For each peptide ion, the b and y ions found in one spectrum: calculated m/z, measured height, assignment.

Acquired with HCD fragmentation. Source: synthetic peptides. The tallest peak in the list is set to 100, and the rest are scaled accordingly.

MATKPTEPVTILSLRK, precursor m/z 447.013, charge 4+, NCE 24
147.113  3 [y1] | 203.085  7 [b2] | 308.711  7 [y5^2+] | 342.894  11 [y9^3+] | 365.253  1 [y6^2+]
380.189  3 [b7^2+] | 415.777  5 [y7^2+] | 416.298  4 [y3] | 428.715  4 [b8^2+] | 451.942  4 [y12^3+]
465.311  1 [y8^2+] | 478.250  1 [b9^2+] | 494.640  7 [y13^3+] | 503.330  20 [y4] | 513.837  24 [y9^2+]
528.322  19 [y14^3+] | 528.773  5 [b10^2+] | 552.001  100 [y15^3+] | 616.414  13 [y5] | 677.409  44 [y12^2+]
729.498  3 [y6] | 759.371  3 [b7] | 830.546  4 [y7]

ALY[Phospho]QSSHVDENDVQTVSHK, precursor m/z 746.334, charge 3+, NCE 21
147.113  8 [y1] | 185.128  17 [b2] | 284.172  5 [y2] | 371.204  16 [y3] | 399.727  5 [y7^2+]
428.158  15 [b3] | 457.241  6 [y8^2+] | 470.272  7 [y4] | 514.262  6 [y9^2+] | 541.221  10 [b9^2+]
571.320  21 [y5] | 578.783  24 [y10^2+] | 605.742  7 [b10^2+] | 662.764  7 [b11^2+] | 685.831  10 [y12^2+]
699.378  56 [y6] | 720.277  100 [b12^2+] | 769.812  33 [b13^2+] | 797.876  8 [y14^2+] | 798.447  7 [y7]
833.841  8 [b14^2+] | 841.392  21 [y15^2+] | 905.422  9 [y16^2+] | 1026.937  78 [y17^2+] | 1439.547  9 [b12]

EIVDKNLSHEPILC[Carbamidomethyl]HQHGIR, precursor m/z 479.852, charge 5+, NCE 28
175.119  13 [y1] | 241.645  2 [y4^2+] | 243.134  2 [b2] | 249.805  1 [y6^3+] | 288.203  8 [y2]
293.166  7 [b5^2+] | 303.149  3 [y7^3+] | 340.843  7 [y8^3+] | 345.224  20 [y3] | 374.204  26 [y6^2+]
389.200  2 [b10^3+] | 410.889  34 [y10^3+] | 454.219  63 [y7^2+] | 457.229  2 [b4] | 482.283  31 [y4]
499.590  14 [y12^3+] | 510.761  64 [y8^2+] | 528.600  12 [y13^3+] | 566.295  6 [y14^3+] | 567.303  20 [y9^2+]
604.309  15 [y15^3+] | 610.342  18 [y5] | 615.830  100 [y10^2+] | 631.822  3 [b11^2+] | 647.008  8 [y16^3+]
680.351  13 [y11^2+] | 685.350  15 [y17^3+] | 747.401  12 [y6] | 792.397  3 [y13^2+] | 905.960  2 [y15^2+]
907.432  6 [y7] | 1020.516  3 [y8]

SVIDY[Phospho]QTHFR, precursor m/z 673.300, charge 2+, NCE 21
175.119  7 [y1] | 187.108  16 [b2] | 300.192  5 [b3] | 322.187  9 [y2] | 415.219  2 [b4]
459.246  7 [y3] | 466.195  2 [y6^2+] | 523.708  18 [y7^2+] | 560.294  8 [y4] | 580.250  100 [y8^2+]
629.784  2 [y9^2+] | 658.248  2 [b5] | 688.353  6 [y5] | 931.382  10 [y6] | 1024.414  7 [b8]
1046.409  32 [y7] | 1159.493  22 [y8] | 1171.482  6 [b9]

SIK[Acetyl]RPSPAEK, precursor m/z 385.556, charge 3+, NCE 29
147.113  26 [y1] | 201.123  6 [b2] | 264.169  2 [b4^2+] | 276.155  6 [y2] | 312.695  2 [b5^2+]
347.193  3 [y3] | 392.719  8 [y7^2+] | 444.245  8 [y4] | 477.772  100 [y8^2+] | 527.330  2 [b4]
531.277  1 [y5] | 534.314  12 [y9^2+] | 624.383  2 [b5] | 628.330  6 [y6] | 711.415  3 [b6]
879.505  2 [b8]

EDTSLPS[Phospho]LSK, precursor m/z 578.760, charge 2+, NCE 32
147.113  42 [y1] | 234.145  53 [y2] | 245.077  90 [b2] | 306.144  10 [y5^2+] | 346.124  14 [b3]
347.229  28 [y3] | 362.686  8 [y6^2+] | 433.157  11 [b4] | 514.227  22 [y4] | 611.280  100 [y5]
724.364  43 [y6] | 811.396  50 [y7] | 912.444  33 [y8]

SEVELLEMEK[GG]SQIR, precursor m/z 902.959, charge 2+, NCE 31
175.119  11 [y1] | 217.082  37 [b2] | 288.203  8 [y2] | 316.150  27 [b3] | 416.262  7 [y3]
445.193  43 [b4] | 503.294  25 [y4] | 558.277  29 [b5] | 567.782  2 [y8^2+] | 624.324  6 [y9^2+]
671.361  10 [b6] | 680.866  7 [y10^2+] | 745.432  27 [y5] | 794.922  6 [y12^2+] | 800.404  9 [b7]
874.474  40 [y6] | 931.444  2 [b8] | 1005.515  63 [y7] | 1060.487  2 [b9] | 1134.557  100 [y8]
1247.641  68 [y9] | 1302.625  2 [b10] | 1360.725  31 [y10] | 1489.768  13 [y11] | 1588.836  3 [y12]